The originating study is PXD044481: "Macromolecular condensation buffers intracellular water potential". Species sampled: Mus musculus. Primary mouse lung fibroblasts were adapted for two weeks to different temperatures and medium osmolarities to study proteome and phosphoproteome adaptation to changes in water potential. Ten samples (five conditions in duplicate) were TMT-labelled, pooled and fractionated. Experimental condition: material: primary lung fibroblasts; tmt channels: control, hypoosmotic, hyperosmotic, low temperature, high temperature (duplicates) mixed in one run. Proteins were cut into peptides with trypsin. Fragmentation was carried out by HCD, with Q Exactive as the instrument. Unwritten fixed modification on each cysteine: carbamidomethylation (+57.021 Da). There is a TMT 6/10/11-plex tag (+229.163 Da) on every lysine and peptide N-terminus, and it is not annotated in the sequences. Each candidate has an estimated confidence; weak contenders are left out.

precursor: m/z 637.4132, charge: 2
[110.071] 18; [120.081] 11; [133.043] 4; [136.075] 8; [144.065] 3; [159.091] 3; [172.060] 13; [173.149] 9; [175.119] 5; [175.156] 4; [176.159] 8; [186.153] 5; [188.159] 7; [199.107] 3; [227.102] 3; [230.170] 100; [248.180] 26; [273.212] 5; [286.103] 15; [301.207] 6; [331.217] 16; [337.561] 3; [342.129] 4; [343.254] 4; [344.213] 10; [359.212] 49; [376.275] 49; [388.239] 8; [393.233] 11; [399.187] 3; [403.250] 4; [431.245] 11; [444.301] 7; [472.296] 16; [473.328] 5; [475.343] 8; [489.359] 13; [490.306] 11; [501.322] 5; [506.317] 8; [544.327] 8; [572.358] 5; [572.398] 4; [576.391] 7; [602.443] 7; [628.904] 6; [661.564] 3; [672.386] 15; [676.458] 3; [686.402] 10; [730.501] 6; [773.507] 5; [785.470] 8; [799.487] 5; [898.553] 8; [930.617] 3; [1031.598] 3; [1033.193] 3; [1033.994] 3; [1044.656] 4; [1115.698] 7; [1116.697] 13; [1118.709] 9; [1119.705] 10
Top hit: NSIQLLK, tentative or NSLQLIK, tentative
Observed mass: 1272.812 Da
Fragment assignments, taking the likeliest candidate:
230.170 tag ion
376.275 y_1
672.386 b_4
489.359 y_2
431.245 b_2
344.213 b_1
785.470 b_5
898.553 b_6
544.327 b_3
602.443 y_3
628.904 p-NH3(2+)
730.501 y_4
403.250 a_2
930.617 y_6